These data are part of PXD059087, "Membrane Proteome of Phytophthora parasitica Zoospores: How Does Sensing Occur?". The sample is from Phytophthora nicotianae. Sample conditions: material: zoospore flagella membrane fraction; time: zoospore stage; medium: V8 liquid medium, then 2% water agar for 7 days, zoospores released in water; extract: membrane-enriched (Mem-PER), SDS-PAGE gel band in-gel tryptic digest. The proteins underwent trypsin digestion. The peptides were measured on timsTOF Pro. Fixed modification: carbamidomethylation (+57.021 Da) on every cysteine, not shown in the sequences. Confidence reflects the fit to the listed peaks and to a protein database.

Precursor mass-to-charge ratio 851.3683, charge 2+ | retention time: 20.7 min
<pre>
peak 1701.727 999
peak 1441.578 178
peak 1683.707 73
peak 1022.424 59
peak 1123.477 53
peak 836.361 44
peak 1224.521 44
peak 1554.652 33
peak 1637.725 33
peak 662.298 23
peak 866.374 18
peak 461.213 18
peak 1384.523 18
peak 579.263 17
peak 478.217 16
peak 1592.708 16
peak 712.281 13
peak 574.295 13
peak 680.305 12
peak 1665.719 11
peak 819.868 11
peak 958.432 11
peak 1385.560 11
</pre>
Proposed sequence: FLGCTTGEDM[+15.9949]LGNDR (very high)
Molecular formula: C68H108N20O27S2 | Theoretical neutral mass: 1700.7134 Da | Share of listed intensity explained: 90% | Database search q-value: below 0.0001
Interpreted peaks: 461.21 y4, 478.22 b4, 574.30 y5, 579.26 b5, 662.30 b6-H2O, 680.31 b6, 712.28 y13-H2O²⁺, 836.36 y7, 866.37 b8, 958.43 y9-CH4SO, 1022.42 y9, 1123.48 y10, 1224.52 y11, 1441.58 y13, 1554.65 y14, 1701.73 p